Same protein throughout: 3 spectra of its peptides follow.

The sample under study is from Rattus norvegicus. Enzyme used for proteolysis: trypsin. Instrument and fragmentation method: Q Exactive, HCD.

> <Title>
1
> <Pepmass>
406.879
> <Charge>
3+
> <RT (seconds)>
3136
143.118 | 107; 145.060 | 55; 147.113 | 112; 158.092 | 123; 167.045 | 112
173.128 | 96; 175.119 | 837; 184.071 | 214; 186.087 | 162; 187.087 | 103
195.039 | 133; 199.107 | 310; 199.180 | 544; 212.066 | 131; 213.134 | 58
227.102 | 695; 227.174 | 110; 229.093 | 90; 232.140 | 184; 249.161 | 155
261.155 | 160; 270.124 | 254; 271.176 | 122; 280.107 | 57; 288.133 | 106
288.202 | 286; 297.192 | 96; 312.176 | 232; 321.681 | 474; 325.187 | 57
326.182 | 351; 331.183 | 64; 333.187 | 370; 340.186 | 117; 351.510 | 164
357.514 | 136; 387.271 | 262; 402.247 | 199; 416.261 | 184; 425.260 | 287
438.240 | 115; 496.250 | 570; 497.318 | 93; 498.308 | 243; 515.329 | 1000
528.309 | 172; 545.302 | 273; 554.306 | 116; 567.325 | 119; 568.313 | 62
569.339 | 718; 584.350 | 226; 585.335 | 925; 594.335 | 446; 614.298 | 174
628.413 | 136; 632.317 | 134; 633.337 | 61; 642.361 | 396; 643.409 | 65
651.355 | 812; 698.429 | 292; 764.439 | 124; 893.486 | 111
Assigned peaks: y1 = 175.119, y5 = 651.355, y5^2+ = 326.182, y3 = 425.260, y2 = 312.176, b2-NH3 = 212.066, y6 = 764.439, y1-NH3 = 158.092, int. PEI = 340.186, y4 = 554.306, y7-H2O^2+ = 438.240, y7 = 893.486, b2 = 229.093, y3^2+ = 213.134
Rank 1: NNPEIPELHR
Match probability: 0.99
Also possible: nothing close

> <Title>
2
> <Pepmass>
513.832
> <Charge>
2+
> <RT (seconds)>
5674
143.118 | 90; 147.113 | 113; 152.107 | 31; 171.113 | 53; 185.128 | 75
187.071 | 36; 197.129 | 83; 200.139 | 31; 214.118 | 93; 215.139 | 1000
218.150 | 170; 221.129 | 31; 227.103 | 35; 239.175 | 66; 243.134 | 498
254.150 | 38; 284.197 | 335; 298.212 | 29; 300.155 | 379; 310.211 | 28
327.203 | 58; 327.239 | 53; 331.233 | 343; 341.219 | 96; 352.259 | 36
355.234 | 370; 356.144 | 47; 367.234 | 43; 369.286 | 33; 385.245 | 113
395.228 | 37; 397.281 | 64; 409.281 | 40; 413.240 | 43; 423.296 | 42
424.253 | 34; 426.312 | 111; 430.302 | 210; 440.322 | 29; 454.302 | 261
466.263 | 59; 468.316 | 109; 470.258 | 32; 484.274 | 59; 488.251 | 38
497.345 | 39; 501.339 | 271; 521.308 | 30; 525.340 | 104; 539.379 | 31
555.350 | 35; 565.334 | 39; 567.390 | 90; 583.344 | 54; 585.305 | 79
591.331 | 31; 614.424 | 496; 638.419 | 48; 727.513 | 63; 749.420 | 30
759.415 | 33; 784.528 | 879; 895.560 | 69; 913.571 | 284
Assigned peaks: a2 = 215.139, y8 = 784.528, b2 = 243.134, y6 = 614.424, b3 = 300.155, int. GILA = 355.234, y3 = 331.233, int. GIL = 284.197, y9 = 913.571, y5 = 501.339, y4 = 430.302, y2 = 218.150, y1 = 147.113, a4 = 385.245, int. GI-CO = 143.118, int. LA = 185.128, y9-H2O = 895.560, int. ILAV = 397.281, y7 = 727.513, int. GI = 171.113, b4 = 413.240, b4-H2O = 395.228, int. EG = 187.071, y2-H2O = 200.139, int. ILA = 298.212
Rank 1: LEGILAVLAK
Match probability: 0.99
Also possible: nothing close

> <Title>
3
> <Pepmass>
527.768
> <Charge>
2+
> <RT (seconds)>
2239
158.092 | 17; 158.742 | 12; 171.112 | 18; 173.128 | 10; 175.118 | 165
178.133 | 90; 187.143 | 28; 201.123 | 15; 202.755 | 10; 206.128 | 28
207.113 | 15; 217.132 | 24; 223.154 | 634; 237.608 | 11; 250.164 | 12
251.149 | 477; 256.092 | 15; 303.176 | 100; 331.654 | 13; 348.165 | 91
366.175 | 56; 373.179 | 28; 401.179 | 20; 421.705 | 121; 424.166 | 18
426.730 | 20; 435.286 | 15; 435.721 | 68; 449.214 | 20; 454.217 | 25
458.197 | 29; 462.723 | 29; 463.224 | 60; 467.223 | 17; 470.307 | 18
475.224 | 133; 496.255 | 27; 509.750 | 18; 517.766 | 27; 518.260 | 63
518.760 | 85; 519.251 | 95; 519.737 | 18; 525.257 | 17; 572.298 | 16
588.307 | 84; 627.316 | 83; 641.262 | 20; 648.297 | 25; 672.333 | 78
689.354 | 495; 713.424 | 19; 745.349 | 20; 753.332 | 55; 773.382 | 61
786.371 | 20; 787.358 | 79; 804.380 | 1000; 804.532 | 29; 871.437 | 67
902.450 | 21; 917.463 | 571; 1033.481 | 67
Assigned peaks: y7 = 804.380, a2 = 223.154, y8 = 917.463, y6 = 689.354, b2 = 251.149, y1 = 175.118, y4 = 475.224, p-NH3^2+ = 519.251, b3-H2O = 348.165, p-H2O^2+ = 518.760, y5 = 588.307, y7-NH3 = 787.358, y6-NH3 = 672.333, b3 = 366.175, y4-NH3 = 458.197, b4-H2O = 449.214, y7-H2O = 786.371, y3-NH3 = 401.179, int. IG = 171.112, b4 = 467.223, y1-NH3 = 158.092
Rank 1: HLDTIGNER
Match probability: 0.99
Also possible: nothing close

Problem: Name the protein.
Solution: ATP-dependent RNA helicase (Ddx31, A6JTQ2).

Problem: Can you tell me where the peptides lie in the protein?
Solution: HLDTIGNER (57-65), NNPEIPELHR (80-89), LEGILAVLAK (519-528).

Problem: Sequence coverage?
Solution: Sequence coverage: 29/682 residues, 4%.